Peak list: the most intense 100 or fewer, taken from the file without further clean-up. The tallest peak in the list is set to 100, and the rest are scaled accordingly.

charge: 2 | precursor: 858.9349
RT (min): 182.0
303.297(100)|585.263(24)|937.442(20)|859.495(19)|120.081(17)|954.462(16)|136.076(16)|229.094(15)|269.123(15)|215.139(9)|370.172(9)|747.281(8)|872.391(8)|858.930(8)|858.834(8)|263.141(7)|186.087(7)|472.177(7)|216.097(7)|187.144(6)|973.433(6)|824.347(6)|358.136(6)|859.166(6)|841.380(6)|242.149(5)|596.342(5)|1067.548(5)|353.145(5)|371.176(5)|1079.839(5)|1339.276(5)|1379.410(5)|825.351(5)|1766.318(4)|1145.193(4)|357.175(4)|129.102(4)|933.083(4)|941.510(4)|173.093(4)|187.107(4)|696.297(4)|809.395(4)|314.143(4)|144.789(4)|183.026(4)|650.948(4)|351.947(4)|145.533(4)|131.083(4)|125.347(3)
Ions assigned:
| m/z | ion |
|---|---|
| 585.26 | b5 |
| 937.44 | b8-NH3 |
| 954.46 | b8 |
| 229.09 | b2 |
| 858.93 | prec++ |
| 263.14 | y2 |
| 472.18 | b4 |
| 824.35 | b7-NH3 |
| 358.14 | b3 |
| 841.38 | b7 |
| 1067.55 | b9 |
| 825.35 | b7-NH3 13C |
| 357.18 | int. ENL |
| 696.30 | b6-NH3 |
Call: NNENLQQILTNATIM
Match probability: 99%
Close rivals: -
Modifications: none | Elemental formula: C71H121N21O26S | Monoisotopic mass: 1715.8512 Da | Intensity explained: 28% | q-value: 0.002 | Protein: U4/U6 small nuclear ribonucleoprotein Prp31 (Prpf31, Q8CCF0) | Location: 151-165 | Measured neutral mass: 1715.855 Da

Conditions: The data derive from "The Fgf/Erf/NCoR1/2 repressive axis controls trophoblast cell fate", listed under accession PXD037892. The biological source of the sample is Mus musculus. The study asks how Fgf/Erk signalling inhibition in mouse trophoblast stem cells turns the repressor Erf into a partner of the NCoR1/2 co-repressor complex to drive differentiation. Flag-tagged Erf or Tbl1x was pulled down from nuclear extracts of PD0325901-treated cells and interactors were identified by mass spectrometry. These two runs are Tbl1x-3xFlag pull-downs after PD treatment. Recorded for this sample: strain: TSGFP trophoblast stem cell line; material: trophoblast stem cells; genotype: Tbl1x-3xFlag overexpression; treatment: PD0325901; dose: 3 µM; extract: anti-FLAG co-immunoprecipitation of nuclear extract, on-bead digest; method: Q Exactive HF. Digestion enzyme: trypsin. Ions fragmented via HCD.